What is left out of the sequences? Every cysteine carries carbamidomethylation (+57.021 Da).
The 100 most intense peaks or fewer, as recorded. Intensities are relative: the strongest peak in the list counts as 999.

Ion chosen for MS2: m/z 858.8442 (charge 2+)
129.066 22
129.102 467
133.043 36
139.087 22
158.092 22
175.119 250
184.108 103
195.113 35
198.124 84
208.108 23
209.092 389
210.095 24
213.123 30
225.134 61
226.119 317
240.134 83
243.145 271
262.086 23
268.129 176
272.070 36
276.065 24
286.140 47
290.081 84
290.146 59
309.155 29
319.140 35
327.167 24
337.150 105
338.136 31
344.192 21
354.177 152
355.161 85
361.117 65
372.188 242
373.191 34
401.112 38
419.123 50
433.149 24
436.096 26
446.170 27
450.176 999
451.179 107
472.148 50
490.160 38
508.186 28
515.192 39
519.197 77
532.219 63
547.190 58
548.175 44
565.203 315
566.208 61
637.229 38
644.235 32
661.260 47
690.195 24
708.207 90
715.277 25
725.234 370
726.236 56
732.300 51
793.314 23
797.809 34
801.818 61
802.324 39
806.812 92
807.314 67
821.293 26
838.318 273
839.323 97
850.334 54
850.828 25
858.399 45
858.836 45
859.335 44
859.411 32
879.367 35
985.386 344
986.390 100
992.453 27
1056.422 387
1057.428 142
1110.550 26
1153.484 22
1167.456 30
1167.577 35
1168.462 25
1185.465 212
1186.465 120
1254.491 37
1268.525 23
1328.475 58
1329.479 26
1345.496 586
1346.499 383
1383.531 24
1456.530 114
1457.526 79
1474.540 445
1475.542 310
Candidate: NKECEAFICN[Deamidated]CDR
Confidence: almost certain, 99%
Calculated mass: 1715.6702 Da
Share of listed intensity explained: 78%
Cleavages seen: 12 of 12
Neutral mass: 1715.674 Da
Ions assigned:
Imm-C(cam) 133.043
y1-NH3 158.092
y1 175.119
b2-H2O 225.134
b2-NH3 226.119
b2 243.145
internal EC-CO 262.086
internal EC-H2O 272.070
internal CN[Deamidated] 276.065
internal EC 290.081
y2 290.146
a3 344.192
b3-H2O 354.177
b3-NH3 355.161
internal CEA 361.117
b3 372.188
b3 isotope 373.191
internal ECE-H2O 401.112
internal ECE 419.123
y3-NH3 433.149
internal CN[Deamidated]C 436.096
y3 450.176
y3 isotope 451.179
internal ECEA 490.160
internal CEAF 508.186
b4-NH3 515.192
b4 532.219
y4-H2O 547.190
y4-NH3 548.175
y4 565.203
y4 isotope 566.208
b5-NH3 644.235
b5 661.260
y5-NH3 708.207
b6-NH3 715.277
y5 725.234
y5 isotope 726.236
b6 732.300
y12-NH3(2+) 793.314
y12(2+) 801.818
y12(2+) isotope 802.324
y6-NH3 821.293
y6 838.318
y6 isotope 839.323
parent-NH3(2+) 850.334
parent-NH3(2+) isotope 850.828
parent(2+) 858.836
parent(2+) isotope 859.335
b7 879.367
y7 985.386
y7 isotope 986.390
b8 992.453
y8 1056.422
y8 isotope 1057.428
y9-H2O 1167.456
y9-H2O isotope 1168.462
y9 1185.465
y9 isotope 1186.465
y10-NH3 1328.475
y10-NH3 isotope 1329.479
y10 1345.496
y10 isotope 1346.499
y11-H2O 1456.530
y11-H2O isotope 1457.526
y11 1474.540
y11 isotope 1475.542

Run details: Biological source: Homo sapiens. The protease used was trypsin. The fragments were produced by HCD.